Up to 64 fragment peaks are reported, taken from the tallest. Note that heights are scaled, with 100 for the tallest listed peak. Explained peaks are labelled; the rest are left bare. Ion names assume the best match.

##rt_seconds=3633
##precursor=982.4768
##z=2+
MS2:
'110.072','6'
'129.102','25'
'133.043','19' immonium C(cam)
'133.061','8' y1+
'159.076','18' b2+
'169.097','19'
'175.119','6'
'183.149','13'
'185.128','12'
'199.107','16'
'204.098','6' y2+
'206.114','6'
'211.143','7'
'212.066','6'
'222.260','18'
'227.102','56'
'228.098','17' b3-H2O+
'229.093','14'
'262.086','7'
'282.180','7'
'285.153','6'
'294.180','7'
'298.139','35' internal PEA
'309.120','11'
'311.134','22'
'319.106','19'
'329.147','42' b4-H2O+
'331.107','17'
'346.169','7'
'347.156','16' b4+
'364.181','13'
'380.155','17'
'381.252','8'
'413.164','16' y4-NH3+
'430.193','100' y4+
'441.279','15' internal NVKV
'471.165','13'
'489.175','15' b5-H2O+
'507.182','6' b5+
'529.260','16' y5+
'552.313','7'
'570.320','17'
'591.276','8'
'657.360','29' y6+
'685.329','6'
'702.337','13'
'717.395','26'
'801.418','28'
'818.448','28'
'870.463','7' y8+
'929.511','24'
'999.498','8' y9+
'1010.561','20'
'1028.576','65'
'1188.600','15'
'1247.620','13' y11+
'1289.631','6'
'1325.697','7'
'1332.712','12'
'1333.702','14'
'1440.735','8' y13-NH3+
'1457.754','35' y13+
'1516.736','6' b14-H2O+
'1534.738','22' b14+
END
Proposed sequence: ASSTC[Carbamidomethyl]PLTFENVKVPEAN - near certain
Elemental formula: C84H134N22O30S; Theoretical neutral mass: 1962.9357 Da; Intensity explained: 41%; Cleavages seen: 11 of 17; Taxon: Homo sapiens; Neutral mass: 1962.939 Da; Order not shown by the fragments: A1-S2, S3-T4, P6-L7, T8-F9, N11-V12, P15-E16

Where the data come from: Sample source (organism): Homo sapiens. Fragmented by HCD.